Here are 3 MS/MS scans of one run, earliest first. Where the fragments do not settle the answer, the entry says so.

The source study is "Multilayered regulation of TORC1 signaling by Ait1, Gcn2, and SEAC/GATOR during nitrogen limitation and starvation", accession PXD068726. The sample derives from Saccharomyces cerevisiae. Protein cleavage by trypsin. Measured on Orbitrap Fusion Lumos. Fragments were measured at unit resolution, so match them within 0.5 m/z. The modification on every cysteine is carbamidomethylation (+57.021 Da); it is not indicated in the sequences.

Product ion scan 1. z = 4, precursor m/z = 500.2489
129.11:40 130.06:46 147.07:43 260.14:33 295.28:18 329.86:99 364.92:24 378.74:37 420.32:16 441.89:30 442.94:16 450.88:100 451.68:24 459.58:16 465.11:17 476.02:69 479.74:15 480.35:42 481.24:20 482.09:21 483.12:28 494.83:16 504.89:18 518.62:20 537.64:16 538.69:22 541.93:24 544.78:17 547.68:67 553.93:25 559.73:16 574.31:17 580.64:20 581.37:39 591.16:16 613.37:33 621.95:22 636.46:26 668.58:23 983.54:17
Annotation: 329.86 [b5-H3PO4^2+], 476.02 [p-H3PO4^4+], 547.68 [b15-H3PO4^3+], 147.07 [y1], 129.11 [a1 or y1-H2O], 260.14 [y2], 621.95 [y12^2+], 580.64 [b15^3+], 518.62 [b13^3+], 295.28 [b4^2+], 574.31 [y5], 544.78 [y10^2+], 537.64 [b14^3+]
Proposed peptide: RFERS[+79.9663]PGRPSSSQGEIK
Posterior probability: 85%
PTMs: phosphorylation on S5
Bond coverage: 8 of 16
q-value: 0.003
Precursor neutral mass: 1996.966 Da

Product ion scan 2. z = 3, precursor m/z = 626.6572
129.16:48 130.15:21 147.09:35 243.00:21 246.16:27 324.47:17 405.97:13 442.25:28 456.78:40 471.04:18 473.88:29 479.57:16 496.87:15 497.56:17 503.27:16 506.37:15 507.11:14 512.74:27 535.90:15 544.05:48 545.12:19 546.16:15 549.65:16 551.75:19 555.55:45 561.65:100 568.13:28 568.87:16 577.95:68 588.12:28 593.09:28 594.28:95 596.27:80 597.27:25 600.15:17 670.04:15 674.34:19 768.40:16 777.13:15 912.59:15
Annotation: 594.28 [p-H3PO4^3+], 596.27 [b6-H3PO4], 577.95 [b10-H2O^2+ or b15^3+], 129.16 [a1 or y1-H2O], 544.05 [y10-H3PO4^2+ or y9^2+], 147.09 [y1], 473.88 [b9-H3PO4^2+], 593.09 [y10^2+ or b5], 442.25 [y4], 246.16 [y2], 597.27 [b6-H3PO4 iso1], 670.04 [b12-H3PO4^2+]
Proposed peptide: RPATS[+79.9663]TPPRKPS[+79.9663]PVVK
Posterior probability: 40%
Other candidates: RPAT[+79.9663]STPPRKPS[+79.9663]PVVK (prob. 30%); RPATST[+79.9663]PPRKPS[+79.9663]PVVK (prob. 25%)
Precursor neutral mass: 1876.950 Da

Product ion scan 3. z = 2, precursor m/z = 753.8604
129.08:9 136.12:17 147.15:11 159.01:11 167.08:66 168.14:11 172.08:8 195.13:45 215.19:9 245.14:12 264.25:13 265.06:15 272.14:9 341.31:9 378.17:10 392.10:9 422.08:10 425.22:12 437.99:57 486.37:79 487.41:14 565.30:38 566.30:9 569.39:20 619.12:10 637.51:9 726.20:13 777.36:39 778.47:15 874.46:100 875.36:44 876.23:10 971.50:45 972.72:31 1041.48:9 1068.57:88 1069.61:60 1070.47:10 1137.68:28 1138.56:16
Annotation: 874.46 [y8], 486.37 [y9^2+], 437.99 [y8^2+], 971.50 [y9], 875.36 [y8 iso1], 777.36 [y7], 565.30 [y5], 1137.68 [y11-H3PO4], 569.39 [y11-H3PO4^2+], 778.47 [y7 iso1], 245.14 [y2-NH3], 159.01 [b2], 341.31 [a4], 566.30 [y5 iso1], 272.14 [b3]
Proposed peptide: SAIPS[+79.9663]PPPDFGVSR
Posterior probability: 95%
PTMs: phosphorylation on S5
Bond coverage: 6 of 13
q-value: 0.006
Precursor neutral mass: 1505.706 Da